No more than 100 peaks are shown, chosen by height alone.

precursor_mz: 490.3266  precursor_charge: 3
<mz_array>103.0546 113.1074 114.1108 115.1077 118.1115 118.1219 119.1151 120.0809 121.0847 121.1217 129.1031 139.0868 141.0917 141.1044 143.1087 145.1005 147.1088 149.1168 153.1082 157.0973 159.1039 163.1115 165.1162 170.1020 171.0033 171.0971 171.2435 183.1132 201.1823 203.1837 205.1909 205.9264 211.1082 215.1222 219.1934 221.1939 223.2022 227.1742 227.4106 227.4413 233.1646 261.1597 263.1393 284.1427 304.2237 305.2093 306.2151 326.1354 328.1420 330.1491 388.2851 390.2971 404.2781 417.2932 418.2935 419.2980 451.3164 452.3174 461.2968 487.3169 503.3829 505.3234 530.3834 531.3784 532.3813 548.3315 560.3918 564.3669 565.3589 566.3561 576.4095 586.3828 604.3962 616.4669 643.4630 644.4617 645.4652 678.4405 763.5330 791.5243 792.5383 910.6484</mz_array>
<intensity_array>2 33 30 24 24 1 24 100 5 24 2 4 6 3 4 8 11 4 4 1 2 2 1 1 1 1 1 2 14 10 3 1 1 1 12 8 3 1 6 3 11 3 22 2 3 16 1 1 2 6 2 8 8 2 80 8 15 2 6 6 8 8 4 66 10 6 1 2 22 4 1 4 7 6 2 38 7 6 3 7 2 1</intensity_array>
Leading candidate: (+304.21)-LILFLNK(+304.21) (45%) or (+304.21)-IILFLNK(+304.21) (45%)
Observed mass: 1467.958 Da
Explained peaks (top candidate):
113.1074,tag reporter
114.1108,tag reporter
115.1077,tag reporter
118.1115,tag reporter
118.1219,tag reporter
119.1151,tag reporter
121.1217,tag reporter
227.1742,IL internal
233.1646,LF-CO internal
261.1597,LF internal
305.2093,cleaved tag
306.2151,cleaved tag iso1
390.2971,a1
418.2935,b1
419.2980,b1 iso1
451.3164,y1
452.3174,y1 iso1
503.3829,a2
531.3784,b2
532.3813,b2 iso1
548.3315,y2-NH3
565.3589,y2
616.4669,a3
644.4617,b3
645.4652,b3 iso1
678.4405,y3
763.5330,a4
791.5243,b4

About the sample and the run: This sample is of Capra hircus origin. Sample details: strain: Anhui white goat; material: ovary; itraq mix: prepubertal and pubertal ovaries. Digest: trypsin. Instrument for these spectra: Q Exactive HF.